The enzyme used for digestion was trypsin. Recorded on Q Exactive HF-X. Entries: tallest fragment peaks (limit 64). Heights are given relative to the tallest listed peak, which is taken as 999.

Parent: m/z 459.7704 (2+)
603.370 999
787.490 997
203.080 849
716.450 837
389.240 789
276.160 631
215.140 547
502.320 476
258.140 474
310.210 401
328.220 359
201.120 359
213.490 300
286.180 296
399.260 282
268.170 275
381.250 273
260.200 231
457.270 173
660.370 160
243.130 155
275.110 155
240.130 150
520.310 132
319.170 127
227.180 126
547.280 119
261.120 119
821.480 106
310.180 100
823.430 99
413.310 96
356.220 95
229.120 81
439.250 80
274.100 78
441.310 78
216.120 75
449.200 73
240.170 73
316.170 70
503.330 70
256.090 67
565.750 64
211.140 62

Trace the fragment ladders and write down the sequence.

The precursor at m/z 459.7704 with charge 2+ has a neutral mass of 917.526 Da.

Reading from the C-terminal end, the y series starts at water plus a proton (19.018):
y2 276.160: +257.142 = a gap that fits E + K, or R + T (order open)
y3 389.240: +113.080 = L/I
y4 502.320: +113.080 = L/I
y5 603.370: +101.050 = T
y6 716.450: +113.080 = L/I
y7 787.490: +71.040 = A
The whole peptide (MH+) lies 131.04 above the last y ion, matching M

Putting the steps together: MALTLL[257.142]. This is not a full sequence. L = Leu or Ile.

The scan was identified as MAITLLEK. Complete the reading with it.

- EK: calculated 257.138, observed 257.142
Peptide mass: 917.526 Da (calculated).

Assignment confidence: very strong, 99%
Marked peaks: 276.16 y2; 389.24 y3; 502.32 y4; 603.37 y5; 716.45 y6; 787.49 y7; 316.17 b3; 258.14 y2-H2O; 215.14 int. IT; 310.21 int. ITL-H2O; 328.22 int. ITL; 356.22 int. LLE; 399.26 int. AITL